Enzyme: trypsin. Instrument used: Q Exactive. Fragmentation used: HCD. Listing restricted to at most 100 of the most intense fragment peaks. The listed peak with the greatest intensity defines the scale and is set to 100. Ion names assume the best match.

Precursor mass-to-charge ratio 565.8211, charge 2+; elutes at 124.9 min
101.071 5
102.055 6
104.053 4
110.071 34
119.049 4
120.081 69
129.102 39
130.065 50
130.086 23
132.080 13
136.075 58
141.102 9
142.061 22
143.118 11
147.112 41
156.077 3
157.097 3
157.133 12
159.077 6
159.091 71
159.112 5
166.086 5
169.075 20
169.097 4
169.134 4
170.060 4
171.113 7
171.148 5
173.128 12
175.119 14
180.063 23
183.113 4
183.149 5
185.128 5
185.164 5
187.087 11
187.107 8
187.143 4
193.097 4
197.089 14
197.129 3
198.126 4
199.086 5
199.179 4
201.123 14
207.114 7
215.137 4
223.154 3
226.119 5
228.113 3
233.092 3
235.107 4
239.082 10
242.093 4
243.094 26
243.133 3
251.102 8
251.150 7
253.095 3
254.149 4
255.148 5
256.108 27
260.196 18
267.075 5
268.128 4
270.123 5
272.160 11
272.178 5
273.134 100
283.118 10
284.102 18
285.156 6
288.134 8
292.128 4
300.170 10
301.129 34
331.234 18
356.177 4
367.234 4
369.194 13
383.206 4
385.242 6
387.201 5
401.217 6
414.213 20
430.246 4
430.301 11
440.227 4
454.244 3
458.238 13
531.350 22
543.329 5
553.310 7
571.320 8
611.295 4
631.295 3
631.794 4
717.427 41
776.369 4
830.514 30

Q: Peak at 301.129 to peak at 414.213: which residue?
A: Delta = 113.084; match: leucine or isoleucine (L/I) (residue mass 113.084).

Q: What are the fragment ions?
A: 147.11 is y1, 260.20 is y2, 331.23 is y3, 430.30 is y4, 531.35 is y5, 717.43 is y6, 830.51 is y7, 301.13 is b2, 414.21 is b3, 129.10 is y1-H2O, 130.09 is y1-NH3, 283.12 is b2-H2O, 284.10 is b2-NH3, 273.13 is a2, 254.15 is internal-TVA-H2O, 272.16 is internal-TVA, 369.19 is internal-WTV-H2O, 383.21 is internal-LWT-H2O, 385.24 is internal-TVAI, 387.20 is internal-WTV, 401.22 is internal-LWT, 458.24 is internal-WTVA, 159.09 is imm W

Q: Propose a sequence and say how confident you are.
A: NWLWTVAIK (firm, 99%)

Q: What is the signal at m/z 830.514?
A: That's y7 at m/z 830.514, in other words the last 7 residues (LWTVAIK), charge 1+.